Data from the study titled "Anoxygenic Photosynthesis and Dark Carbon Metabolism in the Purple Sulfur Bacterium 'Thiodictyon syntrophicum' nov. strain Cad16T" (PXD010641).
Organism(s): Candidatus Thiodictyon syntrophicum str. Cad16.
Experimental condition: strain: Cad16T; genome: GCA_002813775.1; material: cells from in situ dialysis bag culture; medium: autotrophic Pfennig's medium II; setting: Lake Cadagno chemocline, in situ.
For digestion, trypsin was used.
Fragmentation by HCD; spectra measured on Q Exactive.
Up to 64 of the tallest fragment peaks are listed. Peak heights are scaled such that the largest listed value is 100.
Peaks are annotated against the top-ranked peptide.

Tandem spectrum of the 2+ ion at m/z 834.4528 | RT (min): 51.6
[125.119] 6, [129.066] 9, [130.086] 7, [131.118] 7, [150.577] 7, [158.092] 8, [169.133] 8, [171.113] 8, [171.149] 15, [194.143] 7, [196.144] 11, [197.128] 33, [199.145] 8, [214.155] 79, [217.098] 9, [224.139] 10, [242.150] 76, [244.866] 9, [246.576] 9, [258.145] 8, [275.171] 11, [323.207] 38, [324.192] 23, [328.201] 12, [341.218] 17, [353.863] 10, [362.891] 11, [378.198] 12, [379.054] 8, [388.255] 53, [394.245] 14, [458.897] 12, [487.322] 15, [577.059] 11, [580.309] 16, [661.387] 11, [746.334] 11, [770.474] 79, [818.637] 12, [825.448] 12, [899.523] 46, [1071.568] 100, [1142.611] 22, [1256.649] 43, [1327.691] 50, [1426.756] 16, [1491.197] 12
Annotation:
275.171: y2
388.255: y3
487.322: y4
770.474: y7
899.523: y8
1071.568: y10
1142.611: y11
1256.649: y12
1327.691: y13
1426.756: y14
242.150: b2
341.218: b3
130.086: y1-NH3
258.145: y2-NH3
224.139: b2-H2O
323.207: b3-H2O
324.192: b3-NH3
394.245: b4-H2O
580.309: b6-NH3
214.155: a2
825.448: parent-H2O^2
129.066: internal AG
171.113: internal VA
171.149: internal VV-CO
199.145: internal VV
Candidate: QIVANAGDEPSVVLQK (prob. 99%)
Chemical formula: C72H122N20O25; Mass error: +1.2 ppm; Share of listed intensity explained: 77%; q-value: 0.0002; Source protein: Chaperonin GroEL (groEL, A0A2K8U353); Location: 453-468; Measured neutral mass: 1666.891 Da